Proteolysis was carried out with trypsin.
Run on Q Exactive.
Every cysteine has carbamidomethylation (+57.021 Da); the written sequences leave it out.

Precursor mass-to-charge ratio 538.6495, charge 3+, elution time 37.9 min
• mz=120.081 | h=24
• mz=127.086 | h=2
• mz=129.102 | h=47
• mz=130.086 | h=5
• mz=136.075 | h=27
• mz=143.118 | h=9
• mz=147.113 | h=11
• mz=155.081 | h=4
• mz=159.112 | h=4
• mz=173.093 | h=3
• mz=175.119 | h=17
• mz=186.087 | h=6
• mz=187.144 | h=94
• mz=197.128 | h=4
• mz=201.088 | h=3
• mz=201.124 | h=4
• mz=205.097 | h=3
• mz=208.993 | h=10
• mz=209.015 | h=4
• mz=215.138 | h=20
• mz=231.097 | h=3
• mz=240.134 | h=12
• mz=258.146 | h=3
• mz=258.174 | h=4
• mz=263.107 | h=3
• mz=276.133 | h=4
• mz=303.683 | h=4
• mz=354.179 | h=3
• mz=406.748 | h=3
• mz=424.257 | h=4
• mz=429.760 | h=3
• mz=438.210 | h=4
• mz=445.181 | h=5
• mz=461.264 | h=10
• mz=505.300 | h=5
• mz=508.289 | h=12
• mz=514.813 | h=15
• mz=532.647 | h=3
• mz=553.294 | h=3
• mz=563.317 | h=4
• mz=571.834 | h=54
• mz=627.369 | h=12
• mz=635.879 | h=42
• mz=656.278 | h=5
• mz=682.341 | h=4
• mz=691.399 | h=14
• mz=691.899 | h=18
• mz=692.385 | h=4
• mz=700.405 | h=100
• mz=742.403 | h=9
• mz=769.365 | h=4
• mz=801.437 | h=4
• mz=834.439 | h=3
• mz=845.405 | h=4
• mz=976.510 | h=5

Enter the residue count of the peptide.
The peptide is 14 residues long.

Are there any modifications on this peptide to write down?
None to report.

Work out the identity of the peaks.
700.405 y12++ | 187.144 a2+ | 571.834 y10++ | 635.879 y11++ | 215.138 b2+ | 691.899 y12-H2O++ isotope | 175.119 y1+ | 514.813 y9++ | 691.399 y12-H2O++ | 240.134 int(EK-H2O) | 197.128 b2-H2O+ | 563.317 y10-NH3++ | 258.174 y4++ | 424.257 y11+++ | 258.146 int(EK) | 429.760 y7++ | 532.647 p-H2O+++ | 231.097 int(TE)

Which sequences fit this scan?
- TIEKNGLLTELRAR - very strong